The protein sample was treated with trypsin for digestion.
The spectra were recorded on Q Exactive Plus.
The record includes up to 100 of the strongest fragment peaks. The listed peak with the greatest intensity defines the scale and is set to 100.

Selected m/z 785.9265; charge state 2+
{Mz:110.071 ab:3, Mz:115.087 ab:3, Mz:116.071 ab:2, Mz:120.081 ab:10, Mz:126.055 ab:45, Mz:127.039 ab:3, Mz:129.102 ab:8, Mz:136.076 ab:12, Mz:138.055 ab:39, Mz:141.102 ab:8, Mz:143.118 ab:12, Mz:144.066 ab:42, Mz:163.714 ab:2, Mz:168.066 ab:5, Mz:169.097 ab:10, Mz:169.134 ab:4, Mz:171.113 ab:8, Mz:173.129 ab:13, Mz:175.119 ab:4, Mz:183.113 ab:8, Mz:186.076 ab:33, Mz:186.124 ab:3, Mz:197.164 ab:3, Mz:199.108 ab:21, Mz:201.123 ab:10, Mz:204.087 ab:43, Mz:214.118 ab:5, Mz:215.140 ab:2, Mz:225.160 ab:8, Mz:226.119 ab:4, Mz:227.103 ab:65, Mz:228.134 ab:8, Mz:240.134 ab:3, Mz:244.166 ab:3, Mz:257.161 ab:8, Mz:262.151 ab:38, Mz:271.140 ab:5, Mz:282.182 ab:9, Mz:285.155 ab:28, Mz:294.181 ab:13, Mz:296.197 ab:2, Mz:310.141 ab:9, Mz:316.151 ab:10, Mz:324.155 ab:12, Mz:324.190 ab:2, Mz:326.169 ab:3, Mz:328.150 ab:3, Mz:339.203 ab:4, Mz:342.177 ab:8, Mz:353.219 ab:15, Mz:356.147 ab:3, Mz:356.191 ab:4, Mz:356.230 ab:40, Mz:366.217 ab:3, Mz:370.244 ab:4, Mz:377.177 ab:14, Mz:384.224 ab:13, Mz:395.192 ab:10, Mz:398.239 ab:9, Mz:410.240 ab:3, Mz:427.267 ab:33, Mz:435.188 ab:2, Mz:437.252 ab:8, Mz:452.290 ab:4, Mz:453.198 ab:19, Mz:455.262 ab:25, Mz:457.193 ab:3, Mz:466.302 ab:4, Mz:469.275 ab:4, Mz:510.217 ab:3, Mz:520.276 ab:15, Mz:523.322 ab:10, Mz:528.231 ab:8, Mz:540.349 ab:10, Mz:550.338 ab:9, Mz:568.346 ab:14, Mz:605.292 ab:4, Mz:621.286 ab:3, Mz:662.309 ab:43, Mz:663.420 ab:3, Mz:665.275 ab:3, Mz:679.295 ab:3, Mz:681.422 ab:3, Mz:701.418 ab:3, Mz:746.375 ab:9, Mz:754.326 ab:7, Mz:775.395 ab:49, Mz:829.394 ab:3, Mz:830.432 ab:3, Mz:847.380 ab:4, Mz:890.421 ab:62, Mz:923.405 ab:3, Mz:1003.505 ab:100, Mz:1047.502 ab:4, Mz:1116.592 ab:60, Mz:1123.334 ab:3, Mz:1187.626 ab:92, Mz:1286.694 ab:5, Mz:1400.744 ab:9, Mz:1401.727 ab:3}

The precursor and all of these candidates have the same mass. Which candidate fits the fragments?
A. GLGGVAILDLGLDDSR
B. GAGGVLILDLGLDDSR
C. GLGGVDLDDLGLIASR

Selected: A, GLGGVAILDLGLDDSR. How many b and y ions does each candidate match? 19 for A, 13 for B and 9 for C.

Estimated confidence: 0.99
Fragment ions:
143.12  a2
171.11  b2
175.12  y1
214.12  int(GGV)
228.13  b3
257.16  a4
262.15  y2
285.16  b4
356.23  a5
366.22  b5-18
377.18  y3
384.22  b5
427.27  a6
437.25  b6-18
455.26  b6
540.35  a7
550.34  b7-18
568.35  b7
605.29  y5
662.31  y6
663.42  b8-18
681.42  b8
775.40  y7
890.42  y8
1003.51  y9
1116.59  y10
1187.63  y11
1286.69  y12
1400.74  y14